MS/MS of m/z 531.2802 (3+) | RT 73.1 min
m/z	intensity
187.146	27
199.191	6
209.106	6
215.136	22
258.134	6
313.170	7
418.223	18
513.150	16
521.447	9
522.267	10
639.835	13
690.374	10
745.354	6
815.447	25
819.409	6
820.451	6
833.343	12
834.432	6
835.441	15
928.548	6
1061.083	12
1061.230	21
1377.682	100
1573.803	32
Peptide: TITSTC[+57.0215]LIYHLNR
Confidence in the match: 0.90
Modified residues: carbamidomethylation on C6; Precursor mass error: -0.0 ppm; Bond coverage: 3 of 12; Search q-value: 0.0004; Protein's organism: Fasciola hepatica; Precursor neutral mass: 1590.819 Da
Peak identities:
187.146	27	a2
199.191	6	unassigned
209.106	6	unassigned
215.136	22	b2
258.134	6	unassigned
313.170	7	unassigned
418.223	18	unassigned
513.150	16	unassigned
521.447	9	unassigned
522.267	10	unassigned
639.835	13	unassigned
690.374	10	unassigned
745.354	6	unassigned
815.447	25	y6
819.409	6	unassigned
820.451	6	unassigned
833.343	12	unassigned
834.432	6	unassigned
835.441	15	unassigned
928.548	6	y7
1061.083	12	unassigned
1061.230	21	unassigned
1377.682	100	y11
1573.803	32	unassigned

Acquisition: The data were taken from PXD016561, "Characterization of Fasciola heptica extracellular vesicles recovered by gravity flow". The sample was sourced from Fasciola hepatica. The enzyme used for digestion was trypsin.